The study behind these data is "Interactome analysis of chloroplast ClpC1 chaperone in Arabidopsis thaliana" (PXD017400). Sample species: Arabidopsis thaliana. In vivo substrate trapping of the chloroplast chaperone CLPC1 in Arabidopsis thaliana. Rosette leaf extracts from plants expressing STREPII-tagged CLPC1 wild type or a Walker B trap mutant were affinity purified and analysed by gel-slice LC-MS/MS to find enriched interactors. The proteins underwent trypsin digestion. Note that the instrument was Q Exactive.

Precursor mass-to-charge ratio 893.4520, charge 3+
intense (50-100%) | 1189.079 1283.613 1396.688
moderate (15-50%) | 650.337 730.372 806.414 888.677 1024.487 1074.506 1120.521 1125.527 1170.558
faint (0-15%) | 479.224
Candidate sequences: {"LSTPSFGDLNHLISATMSGVTC[+57.0215]SLR[+14.0157]": "less likely, 35%"}
Precursor neutral mass: 2677.334 Da
Peak labels:
- y_5, 650.337
- y_7, 806.414
- y_9, 1024.487
- y_10, 1125.527
- y_12, 1283.613
- y_13, 1396.688
- b_23^2+, 1189.079